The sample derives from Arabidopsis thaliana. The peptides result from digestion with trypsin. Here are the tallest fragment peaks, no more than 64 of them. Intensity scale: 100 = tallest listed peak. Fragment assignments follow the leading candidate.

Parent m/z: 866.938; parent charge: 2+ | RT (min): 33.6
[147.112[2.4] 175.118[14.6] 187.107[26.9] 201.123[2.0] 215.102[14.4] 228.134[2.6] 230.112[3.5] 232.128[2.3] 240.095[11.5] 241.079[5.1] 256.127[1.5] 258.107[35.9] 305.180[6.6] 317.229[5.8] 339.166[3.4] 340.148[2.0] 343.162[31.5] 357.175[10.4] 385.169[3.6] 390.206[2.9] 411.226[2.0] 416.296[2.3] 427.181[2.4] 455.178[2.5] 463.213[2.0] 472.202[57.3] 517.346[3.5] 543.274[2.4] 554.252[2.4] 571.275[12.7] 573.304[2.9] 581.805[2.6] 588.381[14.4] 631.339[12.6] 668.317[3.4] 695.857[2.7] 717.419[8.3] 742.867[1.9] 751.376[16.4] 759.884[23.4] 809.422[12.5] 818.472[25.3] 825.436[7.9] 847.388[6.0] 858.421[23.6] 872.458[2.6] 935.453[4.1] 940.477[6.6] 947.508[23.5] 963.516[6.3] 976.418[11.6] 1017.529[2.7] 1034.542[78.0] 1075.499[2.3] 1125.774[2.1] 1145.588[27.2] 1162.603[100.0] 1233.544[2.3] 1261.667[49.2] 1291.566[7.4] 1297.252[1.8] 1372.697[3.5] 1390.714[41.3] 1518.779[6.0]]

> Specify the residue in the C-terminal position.
R = arginine.

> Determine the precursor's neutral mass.
Applying (m/z − 1.00728) × 2 yields 1731.861 Da.

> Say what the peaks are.
175.118 = y1 +R; 317.229 = y2 +K(me); 416.296 = y3 +V; 517.346 = y4 +T; 588.381 = y5 +A; 717.419 = y6 +E; 818.472 = y7 +T; 947.508 = y8 +E; 1034.542 = y9 +S; 1162.603 = y10 +Q; 581.805 = y10++; 1261.667 = y11 +V; 631.339 = y11++; 1390.714 = y12 +E; 695.857 = y12++; 1518.779 = y13 +Q; 759.884 = y13++; 809.422 = y14++ +V; 215.102 = b2 +DV; 343.162 = b3 +Q; 472.202 = b4 +E; 571.275 = b5 +V; 1017.529 = y9-NH3; 1145.588 = y10-NH3; 1372.697 = y12-H2O; 751.376 = y13-NH3++; 455.178 = b4-NH3; 554.252 = b5-NH3; 187.107 = a2; 543.274 = a5; 858.421 = precursor-NH3++; 201.123 = internal-TV; 228.134 = internal-VQ; 230.112 = internal-QE-CO; 240.095 = internal-QE-H2O; 258.107 = internal-QE; 339.166 = internal-VQE-H2O; 357.175 = internal-VQE

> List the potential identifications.
DVQEVQSETEATVK(me)R
Estimated confidence: 0.90

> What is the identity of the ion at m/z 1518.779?
At m/z 1518.779: y13, corresponding to the last 13 residues (QEVQSETEATVKR), charge 1+.